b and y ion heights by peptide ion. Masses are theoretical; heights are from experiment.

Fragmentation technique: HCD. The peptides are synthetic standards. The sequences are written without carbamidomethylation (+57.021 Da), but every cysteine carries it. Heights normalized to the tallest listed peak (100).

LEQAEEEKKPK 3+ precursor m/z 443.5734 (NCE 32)
958.520		20 y8
887.483		28 y7
758.441		18 y6
608.314		64 y10++
543.793		34 y9++
479.764		26 y8++
372.261		16 y3
244.166		100 y2
243.134		59 b2
147.113		20 y1

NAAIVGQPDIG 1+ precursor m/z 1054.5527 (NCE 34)
654.357		3 b7
526.298		4 b6
469.277		10 b5
401.203		34 y4
370.208		50 b4
257.124		100 b3
189.123		3 y2
186.087		45 b2

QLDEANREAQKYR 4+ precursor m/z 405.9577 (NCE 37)
794.416		14 y6
690.337		24 y11++
665.373		15 y5
642.321		4 b11++
632.823		29 y10++
594.336		17 y4
568.302		100 y9++
532.783		37 y8++
498.255		3 y12+++
475.762		8 y7++
466.277		58 y3
460.560		2 y11+++
414.204		2 b7++
379.204		4 y9+++
357.177		2 b3
355.525		2 y8+++
338.182		90 y2
333.190		4 y5++
242.150		2 b2
233.642		3 y3++
175.119		75 y1

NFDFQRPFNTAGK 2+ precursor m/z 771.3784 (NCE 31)
1395.644		20 b12
1338.623		41 b11
1280.638		44 y11
1267.585		17 b10
1165.611		27 y10
1052.495		15 b8
1018.543		14 y9
890.484		21 y8
808.374		42 b6
734.383		40 y7
714.357		23 y12++
640.823		25 y11++
637.330		9 y6
634.296		18 b10++
583.309		49 y10++
524.214		11 b4
490.262		13 y5
377.146		33 b3
376.219		29 y4
275.171		43 y3
262.119		57 b2
204.134		100 y2
147.113		41 y1

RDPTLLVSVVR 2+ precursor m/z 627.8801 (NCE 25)
1098.652		8 y10
1080.641		21 b10
983.625		82 y9
981.573		6 b9
882.504		4 b8
795.472		5 b7
696.404		5 b6
672.440		2 y6
583.320		4 b5
559.356		3 y5
540.824		2 b10++
492.316		3 y9++
470.236		6 b4
460.288		2 y4
441.756		4 b8++
398.240		2 b7++
272.135		100 b2
175.119		32 y1